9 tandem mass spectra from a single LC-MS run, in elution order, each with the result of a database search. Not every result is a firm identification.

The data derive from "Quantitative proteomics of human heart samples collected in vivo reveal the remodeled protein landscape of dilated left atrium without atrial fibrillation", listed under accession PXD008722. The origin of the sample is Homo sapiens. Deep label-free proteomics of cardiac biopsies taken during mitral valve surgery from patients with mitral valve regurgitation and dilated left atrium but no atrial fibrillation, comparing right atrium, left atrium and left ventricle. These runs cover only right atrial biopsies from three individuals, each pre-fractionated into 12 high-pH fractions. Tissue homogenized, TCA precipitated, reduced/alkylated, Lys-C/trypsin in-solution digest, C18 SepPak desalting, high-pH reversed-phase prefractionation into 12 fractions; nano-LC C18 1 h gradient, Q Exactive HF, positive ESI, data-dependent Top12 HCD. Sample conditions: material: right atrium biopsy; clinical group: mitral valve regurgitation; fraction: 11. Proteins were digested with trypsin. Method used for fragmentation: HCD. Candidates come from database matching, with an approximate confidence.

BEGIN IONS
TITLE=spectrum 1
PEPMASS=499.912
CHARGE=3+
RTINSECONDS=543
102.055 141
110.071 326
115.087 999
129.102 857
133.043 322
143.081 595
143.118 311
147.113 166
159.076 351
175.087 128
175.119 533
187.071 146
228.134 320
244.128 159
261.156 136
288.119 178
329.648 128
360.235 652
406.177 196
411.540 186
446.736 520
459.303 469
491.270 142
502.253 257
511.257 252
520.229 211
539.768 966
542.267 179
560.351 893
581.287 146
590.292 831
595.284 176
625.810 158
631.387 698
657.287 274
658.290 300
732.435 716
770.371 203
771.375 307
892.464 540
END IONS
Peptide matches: unknown
Observed mass: 1496.714 Da

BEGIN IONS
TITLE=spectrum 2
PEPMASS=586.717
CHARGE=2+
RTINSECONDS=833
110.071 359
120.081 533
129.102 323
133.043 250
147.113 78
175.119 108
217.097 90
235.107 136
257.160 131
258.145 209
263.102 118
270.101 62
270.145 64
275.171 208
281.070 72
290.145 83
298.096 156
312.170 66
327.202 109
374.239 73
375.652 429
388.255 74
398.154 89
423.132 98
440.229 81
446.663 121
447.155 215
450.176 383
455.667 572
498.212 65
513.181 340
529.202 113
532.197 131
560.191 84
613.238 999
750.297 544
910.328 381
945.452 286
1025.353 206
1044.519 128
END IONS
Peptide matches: not identified
Observed mass: 1171.419 Da

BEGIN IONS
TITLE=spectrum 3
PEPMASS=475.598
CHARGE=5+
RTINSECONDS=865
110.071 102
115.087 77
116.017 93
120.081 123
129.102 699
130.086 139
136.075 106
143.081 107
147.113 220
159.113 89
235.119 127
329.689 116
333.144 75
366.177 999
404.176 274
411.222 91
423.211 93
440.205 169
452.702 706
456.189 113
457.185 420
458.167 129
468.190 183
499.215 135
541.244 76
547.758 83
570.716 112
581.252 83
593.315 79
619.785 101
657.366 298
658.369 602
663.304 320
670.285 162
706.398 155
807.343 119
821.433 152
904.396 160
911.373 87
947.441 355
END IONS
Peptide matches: no peptide assigned
Observed mass: 2372.954 Da

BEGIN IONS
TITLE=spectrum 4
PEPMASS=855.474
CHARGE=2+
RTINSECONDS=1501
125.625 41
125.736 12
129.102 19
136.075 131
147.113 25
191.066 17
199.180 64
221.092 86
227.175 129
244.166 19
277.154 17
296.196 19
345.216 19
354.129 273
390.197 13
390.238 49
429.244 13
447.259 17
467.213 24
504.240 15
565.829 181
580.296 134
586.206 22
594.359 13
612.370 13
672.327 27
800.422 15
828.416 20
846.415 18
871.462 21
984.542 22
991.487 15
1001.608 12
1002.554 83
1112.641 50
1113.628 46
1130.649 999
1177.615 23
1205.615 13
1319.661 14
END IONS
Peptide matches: not identified
Observed mass: 1708.933 Da

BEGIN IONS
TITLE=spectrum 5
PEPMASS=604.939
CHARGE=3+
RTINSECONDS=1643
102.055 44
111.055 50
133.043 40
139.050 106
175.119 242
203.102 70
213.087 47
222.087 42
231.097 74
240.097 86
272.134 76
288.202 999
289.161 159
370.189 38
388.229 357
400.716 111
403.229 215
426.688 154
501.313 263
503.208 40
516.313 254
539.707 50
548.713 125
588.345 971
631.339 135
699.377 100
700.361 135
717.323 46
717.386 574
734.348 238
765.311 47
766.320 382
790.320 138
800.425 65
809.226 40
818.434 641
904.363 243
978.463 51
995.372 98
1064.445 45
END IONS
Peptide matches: unknown
Observed mass: 1811.795 Da

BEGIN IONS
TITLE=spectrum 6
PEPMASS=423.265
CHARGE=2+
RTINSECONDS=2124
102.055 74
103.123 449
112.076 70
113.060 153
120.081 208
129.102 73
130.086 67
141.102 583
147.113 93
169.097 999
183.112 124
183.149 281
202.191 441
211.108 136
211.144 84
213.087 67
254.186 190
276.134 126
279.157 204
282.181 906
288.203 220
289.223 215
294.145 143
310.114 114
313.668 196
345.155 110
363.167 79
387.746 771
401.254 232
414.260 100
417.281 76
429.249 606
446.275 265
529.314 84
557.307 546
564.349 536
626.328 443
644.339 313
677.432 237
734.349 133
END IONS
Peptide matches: unidentified
Observed mass: 844.515 Da

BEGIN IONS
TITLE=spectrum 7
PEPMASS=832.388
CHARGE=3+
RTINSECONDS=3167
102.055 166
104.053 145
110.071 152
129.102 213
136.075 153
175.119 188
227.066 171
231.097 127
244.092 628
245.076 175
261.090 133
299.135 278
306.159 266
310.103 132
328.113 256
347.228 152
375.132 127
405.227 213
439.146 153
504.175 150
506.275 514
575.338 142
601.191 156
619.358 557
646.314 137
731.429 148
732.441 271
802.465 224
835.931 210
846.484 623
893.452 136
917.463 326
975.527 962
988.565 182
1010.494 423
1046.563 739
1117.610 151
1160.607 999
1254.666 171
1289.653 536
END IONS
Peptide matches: unidentified
Observed mass: 2494.142 Da

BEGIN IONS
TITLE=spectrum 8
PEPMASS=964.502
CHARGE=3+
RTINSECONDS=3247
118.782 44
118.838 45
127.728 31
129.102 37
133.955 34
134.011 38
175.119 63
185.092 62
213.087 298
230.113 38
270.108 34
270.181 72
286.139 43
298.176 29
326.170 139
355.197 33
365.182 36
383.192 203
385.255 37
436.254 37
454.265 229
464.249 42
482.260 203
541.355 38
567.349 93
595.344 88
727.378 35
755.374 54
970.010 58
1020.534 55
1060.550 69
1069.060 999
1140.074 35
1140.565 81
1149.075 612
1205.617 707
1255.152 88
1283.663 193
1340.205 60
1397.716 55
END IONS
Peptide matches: none found
Observed mass: 2890.484 Da

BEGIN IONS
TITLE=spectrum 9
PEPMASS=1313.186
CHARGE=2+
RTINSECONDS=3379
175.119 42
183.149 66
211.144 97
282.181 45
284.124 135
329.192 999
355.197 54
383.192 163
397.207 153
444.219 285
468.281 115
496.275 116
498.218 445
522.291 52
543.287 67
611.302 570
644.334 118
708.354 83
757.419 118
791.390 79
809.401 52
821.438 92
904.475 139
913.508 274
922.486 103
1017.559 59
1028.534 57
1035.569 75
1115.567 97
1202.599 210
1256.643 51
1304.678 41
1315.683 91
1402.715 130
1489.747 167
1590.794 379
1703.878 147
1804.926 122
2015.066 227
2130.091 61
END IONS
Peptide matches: unidentified
Observed mass: 2624.357 Da